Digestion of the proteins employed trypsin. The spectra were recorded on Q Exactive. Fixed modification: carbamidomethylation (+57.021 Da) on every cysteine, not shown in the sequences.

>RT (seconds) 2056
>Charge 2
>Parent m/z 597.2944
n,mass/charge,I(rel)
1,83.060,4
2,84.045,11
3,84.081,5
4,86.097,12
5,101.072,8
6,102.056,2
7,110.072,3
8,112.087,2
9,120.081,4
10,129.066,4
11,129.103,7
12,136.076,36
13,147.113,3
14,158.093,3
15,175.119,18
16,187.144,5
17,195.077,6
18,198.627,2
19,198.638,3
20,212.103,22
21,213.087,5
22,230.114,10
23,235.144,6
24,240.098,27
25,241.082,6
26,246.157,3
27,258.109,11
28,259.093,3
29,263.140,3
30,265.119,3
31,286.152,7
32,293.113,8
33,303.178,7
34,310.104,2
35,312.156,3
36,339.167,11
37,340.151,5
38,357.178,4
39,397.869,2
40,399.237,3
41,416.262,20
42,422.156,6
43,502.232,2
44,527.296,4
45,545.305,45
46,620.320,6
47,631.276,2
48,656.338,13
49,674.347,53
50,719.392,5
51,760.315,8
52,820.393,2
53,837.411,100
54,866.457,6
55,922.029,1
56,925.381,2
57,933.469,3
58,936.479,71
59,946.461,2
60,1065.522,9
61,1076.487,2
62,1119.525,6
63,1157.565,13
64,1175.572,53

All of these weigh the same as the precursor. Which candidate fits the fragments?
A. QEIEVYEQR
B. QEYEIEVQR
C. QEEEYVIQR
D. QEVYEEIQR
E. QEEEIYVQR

D, which is QEVYEEIQR.

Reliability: secure, 99%
Interpreted peaks:
84.05 Imm-E-H2O
86.10 Imm-L/I
101.07 a1
102.06 Imm-E
112.09 Imm-R-NH3
136.08 Imm-Y
158.09 y1-NH3
175.12 y1
230.11 a2
235.14 internal-VY-CO
240.10 b2-H2O
241.08 b2-NH3
258.11 b2
259.09 internal-EE
263.14 internal-VY
265.12 internal-YE-CO
286.15 y2-NH3
293.11 internal-YE
303.18 y2
339.17 b3-H2O
340.15 b3-NH3
357.18 b3
399.24 y3-NH3
416.26 y3
422.16 internal-YEE
502.23 b4-H2O
527.30 y4-H2O
545.31 y4
631.28 b5-H2O
656.34 y5-H2O
674.35 y5
760.32 b6-H2O
837.41 y6
936.48 y7
1065.52 y8